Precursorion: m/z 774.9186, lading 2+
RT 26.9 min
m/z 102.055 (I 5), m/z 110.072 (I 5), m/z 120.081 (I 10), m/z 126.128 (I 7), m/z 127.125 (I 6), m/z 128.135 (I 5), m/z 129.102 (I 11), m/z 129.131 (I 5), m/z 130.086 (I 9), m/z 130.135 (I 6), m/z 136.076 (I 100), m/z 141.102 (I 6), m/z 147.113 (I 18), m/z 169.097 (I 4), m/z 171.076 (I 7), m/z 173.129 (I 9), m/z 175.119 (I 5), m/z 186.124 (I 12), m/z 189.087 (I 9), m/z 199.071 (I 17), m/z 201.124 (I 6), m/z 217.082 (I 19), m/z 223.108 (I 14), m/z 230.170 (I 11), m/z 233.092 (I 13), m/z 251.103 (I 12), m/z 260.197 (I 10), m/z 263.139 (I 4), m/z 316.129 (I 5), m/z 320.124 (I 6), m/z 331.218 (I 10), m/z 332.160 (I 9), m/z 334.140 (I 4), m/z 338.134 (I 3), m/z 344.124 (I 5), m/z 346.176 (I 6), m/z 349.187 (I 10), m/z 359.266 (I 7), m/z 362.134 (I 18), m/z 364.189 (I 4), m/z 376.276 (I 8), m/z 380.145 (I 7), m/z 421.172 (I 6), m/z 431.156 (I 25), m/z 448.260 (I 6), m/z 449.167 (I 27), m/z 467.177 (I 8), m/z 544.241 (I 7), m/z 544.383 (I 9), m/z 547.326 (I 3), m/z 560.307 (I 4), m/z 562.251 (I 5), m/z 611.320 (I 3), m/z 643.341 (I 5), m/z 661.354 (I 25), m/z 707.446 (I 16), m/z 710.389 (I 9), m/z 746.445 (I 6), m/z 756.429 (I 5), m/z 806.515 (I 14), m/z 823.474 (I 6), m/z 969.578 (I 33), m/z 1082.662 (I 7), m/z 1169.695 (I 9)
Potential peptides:
#1 ESYSIYVYK(+57.02)VLK (90%)
Modifications: carbamidomethylation on K9; Formula: C74H113N15O21; Monoisotopic mass: 1547.8235 Da; Mass error: -0.6 ppm; Intensity explained: 66%; Bond coverage: 10 of 11; Precursor neutral mass: 1547.823 Da; Order taken from the database: E1-S2
Annotation: 102.055 = a1; 129.102 = y1-H2O; 130.086 = y1-NH3; 136.076 = immonium Y; 147.113 = y1; 173.129 = SI-CO internal; 189.087 = a2; 199.071 = b2-H2O; 201.124 = SI internal; 217.082 = b2; 223.108 = SY-CO internal; 233.092 = SY-H2O internal; 251.103 = SY internal; 260.197 = y2; 263.139 = YV internal; 320.124 = SYS-H2O internal; 338.134 = SYS internal; 346.176 = YSI-H2O internal; 349.187 = YK(+57.02) internal; 359.266 = y3; 362.134 = b3-H2O; 364.189 = YSI internal; 380.145 = b3; 449.167 = b4-H2O; 467.177 = b4; 544.383 = y4; 547.326 = VYK(+57.02)V internal; 562.251 = b5-H2O; 611.320 = YVYK(+57.02) internal; 707.446 = y5; 806.515 = y6; 969.578 = y7; 1082.662 = y8; 1169.695 = y9

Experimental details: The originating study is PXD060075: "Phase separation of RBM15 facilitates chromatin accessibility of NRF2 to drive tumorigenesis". The sample was sourced from Homo sapiens. Sample conditions: extract: immunoprecipitate, in-gel digest. Digestion of the proteins employed trypsin. Setup: Q Exactive, HCD.